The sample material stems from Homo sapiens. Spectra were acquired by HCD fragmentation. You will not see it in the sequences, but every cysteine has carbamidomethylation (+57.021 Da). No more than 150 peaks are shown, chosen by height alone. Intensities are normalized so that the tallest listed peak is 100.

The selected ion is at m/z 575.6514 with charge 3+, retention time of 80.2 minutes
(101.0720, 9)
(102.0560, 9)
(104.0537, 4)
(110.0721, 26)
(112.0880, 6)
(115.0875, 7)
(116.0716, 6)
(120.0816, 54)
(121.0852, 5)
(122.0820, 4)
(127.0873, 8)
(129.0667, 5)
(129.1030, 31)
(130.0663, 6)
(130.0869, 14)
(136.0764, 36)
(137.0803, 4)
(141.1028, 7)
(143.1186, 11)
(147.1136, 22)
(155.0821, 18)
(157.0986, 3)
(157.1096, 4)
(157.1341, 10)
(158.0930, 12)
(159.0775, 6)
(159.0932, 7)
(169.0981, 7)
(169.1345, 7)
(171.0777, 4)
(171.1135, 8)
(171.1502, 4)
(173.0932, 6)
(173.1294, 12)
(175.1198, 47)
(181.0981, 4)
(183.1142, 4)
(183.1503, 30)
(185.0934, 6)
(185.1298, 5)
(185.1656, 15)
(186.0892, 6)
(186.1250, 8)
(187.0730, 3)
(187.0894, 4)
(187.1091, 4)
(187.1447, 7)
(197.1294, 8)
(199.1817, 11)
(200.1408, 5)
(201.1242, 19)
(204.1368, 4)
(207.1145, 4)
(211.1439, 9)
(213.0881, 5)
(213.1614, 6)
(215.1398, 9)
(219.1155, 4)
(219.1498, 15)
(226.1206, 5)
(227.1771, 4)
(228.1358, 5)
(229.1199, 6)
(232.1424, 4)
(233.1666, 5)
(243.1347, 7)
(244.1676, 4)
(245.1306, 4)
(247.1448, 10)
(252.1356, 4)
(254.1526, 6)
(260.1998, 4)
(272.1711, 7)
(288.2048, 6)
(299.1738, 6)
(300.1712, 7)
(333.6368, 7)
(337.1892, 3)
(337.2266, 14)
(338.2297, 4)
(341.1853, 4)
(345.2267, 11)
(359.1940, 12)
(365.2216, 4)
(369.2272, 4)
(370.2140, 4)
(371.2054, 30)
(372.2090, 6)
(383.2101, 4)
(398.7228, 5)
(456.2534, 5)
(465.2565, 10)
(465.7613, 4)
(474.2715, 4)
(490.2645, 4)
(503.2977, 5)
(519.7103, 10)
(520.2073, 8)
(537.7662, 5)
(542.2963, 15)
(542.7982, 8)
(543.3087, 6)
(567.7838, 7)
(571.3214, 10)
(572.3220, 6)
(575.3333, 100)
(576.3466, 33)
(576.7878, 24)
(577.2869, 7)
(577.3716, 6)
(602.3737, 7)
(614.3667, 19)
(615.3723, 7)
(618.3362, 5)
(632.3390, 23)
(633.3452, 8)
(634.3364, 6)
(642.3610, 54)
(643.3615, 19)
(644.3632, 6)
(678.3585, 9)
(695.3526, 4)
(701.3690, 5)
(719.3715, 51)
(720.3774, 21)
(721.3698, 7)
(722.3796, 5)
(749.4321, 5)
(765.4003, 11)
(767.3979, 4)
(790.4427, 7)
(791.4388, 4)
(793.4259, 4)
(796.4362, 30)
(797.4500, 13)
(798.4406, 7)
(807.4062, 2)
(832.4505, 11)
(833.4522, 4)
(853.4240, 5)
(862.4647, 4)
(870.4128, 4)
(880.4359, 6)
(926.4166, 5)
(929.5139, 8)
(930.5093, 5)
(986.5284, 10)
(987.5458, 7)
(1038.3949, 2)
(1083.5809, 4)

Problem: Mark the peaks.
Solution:
102.0560 E immonium
112.0880 R-NH3 immonium
120.0816 b2-NH3^2
157.1096 y1-H2O
158.0930 y1-NH3
175.1198 y1
226.1206 int. APG
252.1356 int. PGP
288.2048 y2
345.2267 y3
359.1940 int. ISGT
365.2216 int. PGPI
370.2140 b7^2
371.2054 b3
372.2090 b3 iso1
398.7228 b8^2
456.2534 y4-H2O
465.2565 y9^2
465.7613 y9^2 iso1
474.2715 y4
542.2963 y11^2
542.7982 y11^2 iso1
571.3214 b5
572.3220 b5 iso1
614.3667 a6
615.3723 a6 iso1
632.3390 y6
633.3452 y6 iso1
642.3610 b6
643.3615 b6 iso1
644.3632 b6 iso2
701.3690 y7-H2O
719.3715 y7
720.3774 y7 iso1
767.3979 b16-NH3^2
796.4362 b8
832.4505 y8
833.4522 y8 iso1
929.5139 y9
930.5093 y9 iso1
986.5284 y10
1083.5809 y11

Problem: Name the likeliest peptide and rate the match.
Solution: RVN[+0.9840]SLAPGPISGTEGLR (near certain, 99%)

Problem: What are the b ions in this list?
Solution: b3, b5, b6, b7 and b8.

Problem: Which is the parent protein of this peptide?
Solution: Peroxisomal 2,4-dienoyl-CoA reductase [(3E)-enoyl-CoA-producing] (DECR2, Q9NUI1), residues 202 to 218.

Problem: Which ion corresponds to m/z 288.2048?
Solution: m/z 288.2048 corresponds to y2, i.e. the last 2 residues (LR), charge 1+.